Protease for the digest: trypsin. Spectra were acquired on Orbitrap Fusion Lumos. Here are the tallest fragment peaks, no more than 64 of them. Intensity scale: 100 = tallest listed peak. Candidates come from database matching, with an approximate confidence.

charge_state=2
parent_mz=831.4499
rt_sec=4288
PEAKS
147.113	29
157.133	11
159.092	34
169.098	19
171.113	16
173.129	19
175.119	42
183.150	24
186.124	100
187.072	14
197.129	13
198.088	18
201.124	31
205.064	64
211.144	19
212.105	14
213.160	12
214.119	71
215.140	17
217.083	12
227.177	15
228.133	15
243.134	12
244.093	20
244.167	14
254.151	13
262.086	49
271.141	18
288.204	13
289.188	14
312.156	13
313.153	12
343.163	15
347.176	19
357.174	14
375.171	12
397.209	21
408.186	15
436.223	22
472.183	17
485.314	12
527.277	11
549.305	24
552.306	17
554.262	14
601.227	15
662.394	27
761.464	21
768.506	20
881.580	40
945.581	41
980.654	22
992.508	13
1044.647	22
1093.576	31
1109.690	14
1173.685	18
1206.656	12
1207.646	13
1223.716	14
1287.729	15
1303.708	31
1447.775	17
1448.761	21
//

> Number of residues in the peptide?
The peptide is 16 residues long.

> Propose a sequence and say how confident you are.
M(ox)GGLNEVLAVLLM(ox)AAK (high, 90%)

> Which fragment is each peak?
b2 at 205.064, b3 at 262.086, y9 at 945.581, y9-CH4SO at 881.580, y2-NH3 at 201.124, y1 at 147.113, y6 at 662.394, y5 at 549.305, y10 at 1044.647, y4 at 436.223, y10-CH4SO at 980.654, y7 at 761.464, a4 at 347.176, b3-CH4SO at 198.088, y11 at 1173.685, b5-NH3 at 472.183, int(NEV) at 343.163, b6-NH3 at 601.227, int(GGL) at 228.133, y12 at 1287.729, y3 at 289.188, b6-CH4SO at 554.262, y11-CH4SO at 1109.690, b4 at 375.171

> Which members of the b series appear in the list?
b2, b3 and b4.